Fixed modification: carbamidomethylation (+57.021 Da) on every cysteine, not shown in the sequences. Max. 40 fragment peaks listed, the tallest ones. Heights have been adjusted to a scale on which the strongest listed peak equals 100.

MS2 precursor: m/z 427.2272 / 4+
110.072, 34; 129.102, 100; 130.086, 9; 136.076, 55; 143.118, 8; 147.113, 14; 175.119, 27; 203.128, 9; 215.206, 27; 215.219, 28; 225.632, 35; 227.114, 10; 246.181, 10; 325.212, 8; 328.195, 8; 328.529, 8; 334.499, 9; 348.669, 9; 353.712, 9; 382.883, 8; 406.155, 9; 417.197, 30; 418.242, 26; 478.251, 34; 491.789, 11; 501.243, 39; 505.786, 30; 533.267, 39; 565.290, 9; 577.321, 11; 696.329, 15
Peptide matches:
* SRPHVKPAHYDKDR 0.99
Modifications: none
Molecular formula: C74H116N26O21
Precursor mass error: -0.7 ppm
Bond coverage: 8 of 13
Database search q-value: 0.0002
Species: Mus musculus
Order not shown by the fragments: S1-H4, P7-A8, K12-D13
Peak identities: imm(H) 110.072 | imm(Y) 136.076 | y1 175.119 | b2-NH3 227.114 | y8^3+ 334.499 | y5^2+ 348.669 | y6^2+ 417.197 | y3 418.242 | b4 478.251 | y8^2+ 501.243 | b9^2+ 505.786 | y4 533.267 | y9^2+ 565.290 | b5 577.321 | y5 696.329

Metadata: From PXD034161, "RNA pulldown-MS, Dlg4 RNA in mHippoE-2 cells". The sample originates from Mus musculus. Sample details: strain: mHippoE-2; material: hippocampal cell line lysate; extract: RNA pulldown, streptavidin-agarose, biotin elution. Digestion of the proteins employed trypsin. Measurements were performed with Q Exactive HF as the instrument.